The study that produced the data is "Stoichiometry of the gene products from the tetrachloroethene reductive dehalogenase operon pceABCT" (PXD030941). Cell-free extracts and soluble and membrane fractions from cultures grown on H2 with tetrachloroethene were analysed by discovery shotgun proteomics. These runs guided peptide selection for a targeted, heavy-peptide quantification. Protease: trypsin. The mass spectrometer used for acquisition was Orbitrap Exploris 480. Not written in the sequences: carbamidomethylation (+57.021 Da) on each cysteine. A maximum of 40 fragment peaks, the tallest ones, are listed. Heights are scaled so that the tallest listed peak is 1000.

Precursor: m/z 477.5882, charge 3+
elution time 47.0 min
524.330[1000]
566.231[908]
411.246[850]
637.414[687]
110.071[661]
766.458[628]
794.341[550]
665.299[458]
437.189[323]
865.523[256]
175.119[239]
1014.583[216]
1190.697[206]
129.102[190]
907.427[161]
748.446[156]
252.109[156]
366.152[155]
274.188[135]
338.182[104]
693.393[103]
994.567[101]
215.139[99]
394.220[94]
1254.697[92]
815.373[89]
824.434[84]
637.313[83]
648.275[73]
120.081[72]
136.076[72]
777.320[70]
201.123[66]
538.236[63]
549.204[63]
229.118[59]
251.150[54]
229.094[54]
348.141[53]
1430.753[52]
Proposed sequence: HNNAEVEIIHVR
Estimated probability: 99%
Also possible: none close
Mods: none
Elemental formula: C61H99N21O19
Theoretical neutral mass: 1429.7426 Da
Precursor error: +0.1 ppm
Intensity explained: 85%
Cleavages seen: 10 of 11
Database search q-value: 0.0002
Precursor neutral mass: 1429.743 Da
Peptide ends: one end was not made by the enzyme
Stretches of unproven order: H1-N2
Peak assignments:
imm H	110.071
y_1	175.119
int(EV-CO)	201.123
int(NN)	229.094
int(EV)	229.118
int(IH)	251.150
b_2	252.109
y_2	274.188
b_3-H2O	348.141
b_3	366.152
y_3-NH3	394.220
y_3	411.246
b_4	437.189
y_4	524.330
a_5	538.236
b_5-NH3	549.204
b_5	566.231
y_5	637.414
b_6-NH3	648.275
b_6	665.299
y_6-H2O	748.446
y_6	766.458
b_7-NH3	777.320
b_7	794.341
y_7	865.523
b_8	907.427
y_8	994.567
p	1430.753